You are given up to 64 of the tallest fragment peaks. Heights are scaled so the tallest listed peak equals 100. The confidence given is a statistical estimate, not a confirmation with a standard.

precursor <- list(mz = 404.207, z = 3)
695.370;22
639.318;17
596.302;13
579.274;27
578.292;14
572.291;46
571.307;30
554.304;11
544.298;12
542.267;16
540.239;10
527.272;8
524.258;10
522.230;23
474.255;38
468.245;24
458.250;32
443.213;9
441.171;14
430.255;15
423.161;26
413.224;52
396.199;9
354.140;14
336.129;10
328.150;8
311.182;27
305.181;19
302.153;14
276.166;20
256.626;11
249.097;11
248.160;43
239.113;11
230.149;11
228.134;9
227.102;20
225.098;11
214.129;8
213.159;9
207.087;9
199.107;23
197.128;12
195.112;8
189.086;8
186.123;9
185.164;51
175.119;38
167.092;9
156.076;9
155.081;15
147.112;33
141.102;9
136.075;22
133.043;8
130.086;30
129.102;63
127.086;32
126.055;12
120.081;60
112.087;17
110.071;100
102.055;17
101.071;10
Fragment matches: y1 (175.119); y2 (276.166); y3 (413.224); y4 (542.267); y5 (639.318); b1 (214.129); b2 (311.182); b3 (458.250); b4 (572.291); y3-17 (396.199); y4-18 (524.258); a3 (430.255); a4 (544.298); immonium E (102.055); immonium H (110.071); immonium R-17 (112.087); immonium F (120.081)
Call: (cam)-RPFNPEHTR 0.80; or something unlisted 0.20
Precursor neutral mass: 1209.599 Da

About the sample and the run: This one is from Rattus norvegicus. Sample conditions: method: nanoLC-MS/MS, data-dependent acquisition, label-free. Digestion protease: trypsin.